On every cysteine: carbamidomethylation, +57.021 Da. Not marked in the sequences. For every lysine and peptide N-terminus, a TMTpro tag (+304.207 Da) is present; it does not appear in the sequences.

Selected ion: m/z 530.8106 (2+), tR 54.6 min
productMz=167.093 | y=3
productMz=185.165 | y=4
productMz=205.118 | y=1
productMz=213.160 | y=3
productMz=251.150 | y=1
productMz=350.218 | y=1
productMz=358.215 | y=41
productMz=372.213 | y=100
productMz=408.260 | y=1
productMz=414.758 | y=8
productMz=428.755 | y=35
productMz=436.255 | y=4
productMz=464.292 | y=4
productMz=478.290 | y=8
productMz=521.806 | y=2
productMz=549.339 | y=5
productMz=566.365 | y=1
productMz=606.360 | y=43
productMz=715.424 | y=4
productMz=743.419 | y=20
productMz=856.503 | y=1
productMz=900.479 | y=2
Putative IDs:
* MLGHLVS [99%]
Calculated monoisotopic mass: 1059.6071 Da; Precursor mass error: -0.5 ppm; Cleavages seen: 6 of 6; Protein match: Serine/threonine-protein kinase mTOR (Mtor, Q9JLN9); Organism: Mus musculus; Residues the ladder does not order: none
Ion assignments: 372.21 b4^2+; 606.36 b3; 428.76 b5^2+; 743.42 b4; 478.29 b6^2+; 549.34 b2; 715.42 a4; 185.17 int. LV-CO; 436.26 b1; 213.16 int. LV; 521.81 prec-H2O^2+; 350.22 int. HLV; 856.50 b5; 205.12 y2; 251.15 int. HL; 408.26 a1

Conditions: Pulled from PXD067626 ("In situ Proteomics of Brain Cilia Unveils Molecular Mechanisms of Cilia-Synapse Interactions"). In terms of species, the sample is from Mus musculus. Experimental condition: extract: streptavidin-enriched biotinylated proteins; fraction: fraction 9. Digestion: trypsin. Fragmentation type: HCD.